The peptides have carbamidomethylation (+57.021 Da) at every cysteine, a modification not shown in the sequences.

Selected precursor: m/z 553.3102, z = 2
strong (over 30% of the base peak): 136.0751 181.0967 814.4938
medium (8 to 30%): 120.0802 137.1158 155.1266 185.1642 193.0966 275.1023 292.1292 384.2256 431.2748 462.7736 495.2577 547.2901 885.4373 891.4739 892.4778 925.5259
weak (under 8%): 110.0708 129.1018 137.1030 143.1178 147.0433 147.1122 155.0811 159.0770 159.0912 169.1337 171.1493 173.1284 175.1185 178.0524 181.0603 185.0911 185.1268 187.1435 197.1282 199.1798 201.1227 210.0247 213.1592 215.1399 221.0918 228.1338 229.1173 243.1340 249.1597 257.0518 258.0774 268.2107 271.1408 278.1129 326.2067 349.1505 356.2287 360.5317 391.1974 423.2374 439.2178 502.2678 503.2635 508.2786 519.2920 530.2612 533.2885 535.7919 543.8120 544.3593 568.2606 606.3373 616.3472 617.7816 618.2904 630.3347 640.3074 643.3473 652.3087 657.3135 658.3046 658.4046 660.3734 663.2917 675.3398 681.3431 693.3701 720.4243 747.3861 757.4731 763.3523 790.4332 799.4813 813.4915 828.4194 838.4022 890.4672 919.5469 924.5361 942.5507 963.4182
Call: YQGVNLYIK(+8) (secure, 99%)
Mods: a heavy SILAC label on K9
Monoisotopic mass: 1104.6059 Da
Precursor error: -0.0 ppm
Cleavages seen: 8 of 8
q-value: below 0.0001
Taxon: Homo sapiens
Precursor neutral mass: 1104.606 Da
Assignments: immonium Y 136.0751, y1-H2O 137.1158, y1 155.1266, NL internal 228.1338, y2 268.2107, GVN internal 271.1408, b2-NH3 275.1023, b2 292.1292, b3 349.1505, GVNL internal 384.2256, NLY internal 391.1974, y3 431.2748, y4 544.3593, y5 658.4046, b6 675.3398, y6 757.4731, y7 814.4938, b7 838.4022, y8-NH3 925.5259, y8 942.5507

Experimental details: Biological source: Homo sapiens. Conditions of this sample: strain: PC-3; material: cells; extract: streptavidin pull-down of APEX-biotinylated proteins; silac mix: light empty-vector APEX control and heavy APEX-G3BP1. The digest was prepared with trypsin. Fragmentation: HCD; instrument: Orbitrap Fusion Lumos.